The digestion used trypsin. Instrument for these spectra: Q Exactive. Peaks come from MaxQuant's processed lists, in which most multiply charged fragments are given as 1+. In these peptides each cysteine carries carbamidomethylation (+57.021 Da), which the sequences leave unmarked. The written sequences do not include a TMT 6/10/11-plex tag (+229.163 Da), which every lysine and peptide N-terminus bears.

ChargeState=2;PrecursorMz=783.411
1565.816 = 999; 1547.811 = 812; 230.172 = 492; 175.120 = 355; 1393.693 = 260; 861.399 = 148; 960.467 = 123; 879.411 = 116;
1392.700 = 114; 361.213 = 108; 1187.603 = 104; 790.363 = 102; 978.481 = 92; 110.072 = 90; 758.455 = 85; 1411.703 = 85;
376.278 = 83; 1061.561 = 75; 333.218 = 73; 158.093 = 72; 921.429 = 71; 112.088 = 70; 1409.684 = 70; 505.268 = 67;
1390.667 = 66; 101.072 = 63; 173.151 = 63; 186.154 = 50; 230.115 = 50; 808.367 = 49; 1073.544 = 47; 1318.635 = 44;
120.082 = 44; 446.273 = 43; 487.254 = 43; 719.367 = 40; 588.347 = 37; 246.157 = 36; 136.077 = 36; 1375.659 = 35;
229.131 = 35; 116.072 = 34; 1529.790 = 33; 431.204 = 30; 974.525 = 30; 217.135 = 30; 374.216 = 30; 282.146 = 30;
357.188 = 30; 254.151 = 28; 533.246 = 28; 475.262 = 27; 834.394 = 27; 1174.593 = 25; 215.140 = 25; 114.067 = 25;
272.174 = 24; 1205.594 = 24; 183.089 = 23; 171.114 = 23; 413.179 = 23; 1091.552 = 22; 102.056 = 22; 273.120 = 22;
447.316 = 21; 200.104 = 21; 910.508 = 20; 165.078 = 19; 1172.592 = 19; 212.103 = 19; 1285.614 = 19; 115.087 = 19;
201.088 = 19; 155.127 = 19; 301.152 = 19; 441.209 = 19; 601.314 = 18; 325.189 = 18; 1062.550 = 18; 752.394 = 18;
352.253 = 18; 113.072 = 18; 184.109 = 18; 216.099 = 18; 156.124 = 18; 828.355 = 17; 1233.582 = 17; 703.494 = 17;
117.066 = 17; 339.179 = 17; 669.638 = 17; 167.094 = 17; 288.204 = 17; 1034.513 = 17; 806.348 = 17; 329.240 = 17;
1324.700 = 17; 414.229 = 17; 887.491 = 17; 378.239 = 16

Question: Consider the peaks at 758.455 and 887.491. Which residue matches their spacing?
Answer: Subtraction gives 129.036, which matches the residue mass of glutamate (E) (129.043).

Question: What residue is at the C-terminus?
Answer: R, that is, arginine.

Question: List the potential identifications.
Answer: M[Oxidation]QSSEAVLTQAR, confident, 99%

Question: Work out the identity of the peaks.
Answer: 101.072 -> imm. Q, 102.056 -> imm. E, 112.088 -> imm. R-NH3, 158.093 -> y1-NH3, 175.120 -> y1, 229.131 -> y2-NH3, 230.172 -> cleaved tag, 246.157 -> y2, 301.152 -> int(TQA), 357.188 -> y3-NH3, 374.216 -> y3, 475.262 -> y4, 487.254 -> b2-H2O, 505.268 -> b2, 588.347 -> y5, 758.455 -> y7, 790.363 -> b5-H2O, 808.367 -> b5, 861.399 -> b6-H2O, 879.411 -> b6, 887.491 -> y8, 960.467 -> b7-H2O, 974.525 -> y9, 978.481 -> b7, 1061.561 -> y10, 1073.544 -> b8-H2O, 1091.552 -> b8, 1172.592 -> y11-NH3, 1174.593 -> b9-H2O, 1565.816 -> parent